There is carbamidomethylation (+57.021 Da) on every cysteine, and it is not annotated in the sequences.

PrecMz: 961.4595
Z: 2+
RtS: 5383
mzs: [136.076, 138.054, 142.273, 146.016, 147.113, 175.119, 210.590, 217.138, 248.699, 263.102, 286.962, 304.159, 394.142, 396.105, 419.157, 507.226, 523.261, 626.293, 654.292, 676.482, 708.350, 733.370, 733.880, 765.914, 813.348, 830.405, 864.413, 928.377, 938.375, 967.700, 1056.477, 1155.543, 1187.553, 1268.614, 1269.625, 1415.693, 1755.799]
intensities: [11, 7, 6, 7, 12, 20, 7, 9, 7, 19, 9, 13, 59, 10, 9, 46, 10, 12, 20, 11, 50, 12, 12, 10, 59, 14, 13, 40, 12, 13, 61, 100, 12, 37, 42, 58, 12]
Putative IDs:
* FDMIFIVKDEHNEER (firm)
Chemical formula: C85H128N22O27S; Precursor mass error: +0.2 ppm; Observed mass: 1920.904 Da
Peak labels:
mz,ion
175.119,y1
263.102,b2
304.159,y2
394.142,b3
507.226,b4
626.293,y10-NH3^2+
654.292,b5
708.350,y11^2+
813.348,y6
830.405,y13^2+
928.377,y7
1056.477,y8
1155.543,y9
1268.614,y10
1269.625,y10 13C
1415.693,y11

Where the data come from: Species of origin: Homo sapiens. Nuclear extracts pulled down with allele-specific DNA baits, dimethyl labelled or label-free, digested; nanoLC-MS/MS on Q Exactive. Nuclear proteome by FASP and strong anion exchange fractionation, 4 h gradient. Conditions of this sample: strain: LoVo. The enzyme used for digestion was trypsin. Fragmentation by HCD.